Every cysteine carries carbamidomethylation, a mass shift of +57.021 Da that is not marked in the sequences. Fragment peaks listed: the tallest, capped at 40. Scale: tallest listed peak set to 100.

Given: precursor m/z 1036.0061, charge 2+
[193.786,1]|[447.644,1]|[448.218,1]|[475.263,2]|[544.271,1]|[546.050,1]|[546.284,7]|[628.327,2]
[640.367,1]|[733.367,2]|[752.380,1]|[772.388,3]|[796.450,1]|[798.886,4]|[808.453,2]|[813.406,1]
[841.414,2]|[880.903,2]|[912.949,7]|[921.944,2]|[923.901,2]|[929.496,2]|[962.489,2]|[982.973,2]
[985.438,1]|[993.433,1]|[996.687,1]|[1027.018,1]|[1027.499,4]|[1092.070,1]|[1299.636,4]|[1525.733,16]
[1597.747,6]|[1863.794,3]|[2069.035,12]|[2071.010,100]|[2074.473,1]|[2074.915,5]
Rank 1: VEFVAPEPGSEPVELSQEK 90%
Formula: C92H143N21O33; Monoisotopic mass: 2070.0157 Da; Explained intensity: 74%; Backbone bonds with an ion: 6 of 18; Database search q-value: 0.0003; Protein match: Mitochondrial escape protein 2 (PDIGIT_LOCUS4189, A0A9W4UA21); Protein positions: 197-215; Species: Periconia digitata; Residues the ladder does not order: V1-E2, F3-V4, P6-E7, P8-E11, P12-V13, E14-K19
Fragment ions: [(475.263, "b4"), (546.284, "b5"), (733.367, "y6"), (772.388, "b7"), (798.886, "y15++"), (912.949, "y17-H2O++"), (921.944, "y17++"), (929.496, "y8"), (1027.018, "precursor-H2O++"), (1027.499, "precursor-NH3++"), (1299.636, "y12"), (1525.733, "y14"), (2071.010, "precursor")]

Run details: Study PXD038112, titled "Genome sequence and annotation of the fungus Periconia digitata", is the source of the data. The sample analysed here came from Periconia digitata. Conditions of this sample: strain: Y3 (CNCM I-4278); material: mycelium. Proteolysis was carried out with trypsin. The data come from timsTOF Pro.